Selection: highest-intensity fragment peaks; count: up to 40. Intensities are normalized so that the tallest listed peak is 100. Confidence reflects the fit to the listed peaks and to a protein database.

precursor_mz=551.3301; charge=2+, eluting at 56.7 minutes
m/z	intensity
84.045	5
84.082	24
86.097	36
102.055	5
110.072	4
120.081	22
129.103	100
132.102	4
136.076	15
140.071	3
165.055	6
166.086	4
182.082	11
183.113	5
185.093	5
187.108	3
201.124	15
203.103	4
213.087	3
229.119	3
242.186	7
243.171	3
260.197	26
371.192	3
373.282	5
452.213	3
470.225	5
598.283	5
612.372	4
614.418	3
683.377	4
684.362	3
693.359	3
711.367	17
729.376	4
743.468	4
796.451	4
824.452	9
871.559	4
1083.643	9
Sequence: ETKEQILKL
Confidence: confident
PTMs: none
Calculated monoisotopic mass: 1100.6441 Da
Precursor error: +1.4 ppm
Explained intensity: 44%
Bond coverage: 6 of 8
Protein: G protein pathway suppressor 2 (GPS2, Q13227)
Residues: 64-72
Residues the ladder does not order: E1-T2, Q5-I6
Fragment matches: y1 at 132.102 | y2 at 260.197 | y3 at 373.282 | y5 at 614.418 | y6 at 743.468 | y7 at 871.559 | b6 at 729.376 | y2-H2O at 242.186 | y2-NH3 at 243.171 | b2-H2O at 213.087 | b4-H2O at 470.225 | b5-H2O at 598.283 | b6-H2O at 711.367 | b7-H2O at 824.452 | a1 at 102.055 | a2 at 203.103 | int. EQI at 371.192 | E-H2O immonium at 84.045 | K-NH3 immonium at 84.082 | L/I immonium at 86.097

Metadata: The sample analysed here came from Homo sapiens. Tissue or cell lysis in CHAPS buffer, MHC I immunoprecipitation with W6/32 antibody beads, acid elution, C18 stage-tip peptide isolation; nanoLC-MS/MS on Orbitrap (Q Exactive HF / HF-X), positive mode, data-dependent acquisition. Conditions of this sample: extract: MHC class I immunoprecipitated peptides. The spectra come from peptides that were not subjected to protease digestion.